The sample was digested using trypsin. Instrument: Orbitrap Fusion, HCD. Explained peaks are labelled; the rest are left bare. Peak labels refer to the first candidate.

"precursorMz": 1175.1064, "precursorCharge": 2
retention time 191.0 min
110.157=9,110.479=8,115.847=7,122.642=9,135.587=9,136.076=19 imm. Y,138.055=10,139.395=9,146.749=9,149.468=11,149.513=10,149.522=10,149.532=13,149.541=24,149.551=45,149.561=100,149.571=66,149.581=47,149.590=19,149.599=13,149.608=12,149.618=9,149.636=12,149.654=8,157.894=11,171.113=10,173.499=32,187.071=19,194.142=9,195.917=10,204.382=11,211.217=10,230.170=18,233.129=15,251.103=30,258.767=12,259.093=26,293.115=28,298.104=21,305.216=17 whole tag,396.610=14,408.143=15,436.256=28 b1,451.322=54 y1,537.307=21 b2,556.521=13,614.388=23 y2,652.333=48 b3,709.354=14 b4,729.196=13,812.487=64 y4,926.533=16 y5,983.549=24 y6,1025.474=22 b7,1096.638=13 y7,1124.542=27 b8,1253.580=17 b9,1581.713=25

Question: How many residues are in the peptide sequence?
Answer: Residues: 16.

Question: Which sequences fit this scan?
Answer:
1) (tmtpro)-MTN(deam)GAMNVEIGNPTYK(tmtpro) - 0.99